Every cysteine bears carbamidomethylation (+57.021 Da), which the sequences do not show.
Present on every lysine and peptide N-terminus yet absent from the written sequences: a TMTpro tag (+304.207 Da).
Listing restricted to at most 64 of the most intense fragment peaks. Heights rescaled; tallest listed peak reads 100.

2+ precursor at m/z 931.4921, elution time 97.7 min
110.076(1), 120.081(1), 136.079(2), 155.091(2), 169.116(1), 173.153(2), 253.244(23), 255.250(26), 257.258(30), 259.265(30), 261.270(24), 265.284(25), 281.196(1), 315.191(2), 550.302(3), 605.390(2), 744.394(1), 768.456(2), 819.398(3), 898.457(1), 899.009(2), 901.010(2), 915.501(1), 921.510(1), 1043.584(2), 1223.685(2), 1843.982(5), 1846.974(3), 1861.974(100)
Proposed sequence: MNPGDGAFYGPK (confidence 0.90)
Elemental formula: C72[13C]14H130N16[15N]4O23S
Calculated mass: 1860.9690 Da
Precursor mass error: +0.4 ppm
Share of listed intensity explained: 38%
Bonds covered: 4 of 11
Residues whose order the peaks leave open: M1-N2, P3-D5, G6-F8, G10-K12
Ions assigned: immonium F = 120.081, b2 = 550.302, y3 = 605.390, y4 = 768.456, b5 = 819.398, y7 = 1043.584, p = 1861.974

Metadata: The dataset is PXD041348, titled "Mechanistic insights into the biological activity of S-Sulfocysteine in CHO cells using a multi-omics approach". The sample analysed here came from Cricetulus griseus. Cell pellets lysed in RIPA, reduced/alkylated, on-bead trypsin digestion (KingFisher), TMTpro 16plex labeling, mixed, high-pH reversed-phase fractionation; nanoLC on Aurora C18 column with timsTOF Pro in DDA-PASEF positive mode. Proteolytic enzyme: trypsin. Tandem mass spectra were obtained on timsTOF Pro.